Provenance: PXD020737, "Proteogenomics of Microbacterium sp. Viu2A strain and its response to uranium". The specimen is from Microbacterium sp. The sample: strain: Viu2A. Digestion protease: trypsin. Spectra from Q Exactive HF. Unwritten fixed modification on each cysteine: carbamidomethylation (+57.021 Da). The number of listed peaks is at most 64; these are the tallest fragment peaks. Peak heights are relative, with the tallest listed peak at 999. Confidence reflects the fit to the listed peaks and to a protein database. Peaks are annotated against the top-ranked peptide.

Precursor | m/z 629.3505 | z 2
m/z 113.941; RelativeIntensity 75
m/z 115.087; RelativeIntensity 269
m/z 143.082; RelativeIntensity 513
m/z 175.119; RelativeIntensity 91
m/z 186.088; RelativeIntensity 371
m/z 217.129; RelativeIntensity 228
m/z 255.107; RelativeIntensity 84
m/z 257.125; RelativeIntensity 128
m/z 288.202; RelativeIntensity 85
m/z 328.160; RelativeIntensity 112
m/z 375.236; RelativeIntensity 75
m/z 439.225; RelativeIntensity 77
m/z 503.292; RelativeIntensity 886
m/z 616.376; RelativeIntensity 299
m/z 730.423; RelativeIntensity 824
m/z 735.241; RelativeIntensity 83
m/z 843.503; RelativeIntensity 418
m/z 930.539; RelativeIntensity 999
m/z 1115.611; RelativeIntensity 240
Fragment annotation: [(175.119, "y1"), (375.236, "y3"), (503.292, "y5"), (616.376, "y6"), (730.423, "y7"), (843.503, "y8"), (930.539, "y9"), (1115.611, "y11"), (143.082, "b2"), (328.160, "b4"), (115.087, "a2"), (186.088, "internal GQ"), (257.125, "internal AGQ")]
Peptide candidates:
1. AAGQSLNIGALSR (confident, 99%)
PTMs: none; Theoretical neutral mass: 1256.6837 Da; Precursor error: +2.2 ppm; Bonds covered: 8 of 12; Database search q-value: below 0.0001; Precursor neutral mass: 1256.686 Da